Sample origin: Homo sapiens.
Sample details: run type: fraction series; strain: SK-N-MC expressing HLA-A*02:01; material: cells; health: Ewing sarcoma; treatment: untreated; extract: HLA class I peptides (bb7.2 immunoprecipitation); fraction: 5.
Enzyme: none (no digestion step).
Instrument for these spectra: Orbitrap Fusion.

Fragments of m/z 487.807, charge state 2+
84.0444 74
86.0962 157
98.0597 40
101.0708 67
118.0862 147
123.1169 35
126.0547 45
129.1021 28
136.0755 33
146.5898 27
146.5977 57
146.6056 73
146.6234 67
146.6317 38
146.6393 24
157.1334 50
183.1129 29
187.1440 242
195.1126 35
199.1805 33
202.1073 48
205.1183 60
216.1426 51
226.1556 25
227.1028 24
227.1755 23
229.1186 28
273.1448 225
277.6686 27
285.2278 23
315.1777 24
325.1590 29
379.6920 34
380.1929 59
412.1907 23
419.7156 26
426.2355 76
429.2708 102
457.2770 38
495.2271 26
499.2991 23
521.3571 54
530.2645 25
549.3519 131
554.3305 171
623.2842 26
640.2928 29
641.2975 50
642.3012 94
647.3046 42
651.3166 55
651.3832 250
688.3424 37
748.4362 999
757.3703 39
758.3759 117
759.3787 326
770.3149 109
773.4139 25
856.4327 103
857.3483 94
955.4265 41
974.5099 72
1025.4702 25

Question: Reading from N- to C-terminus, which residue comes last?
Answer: Residue: valine (V).

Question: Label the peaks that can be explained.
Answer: 86.0962 imm(L/I) | 118.0862 y1 | 199.1805 a2 | 227.1755 b2 | 277.6686 y6++ | 429.2708 b9++ | 457.2770 y5 | 554.3305 y6 | 651.3832 y7 | 748.4362 y8

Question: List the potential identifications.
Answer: LLPPPPGGKV (prob. 99%)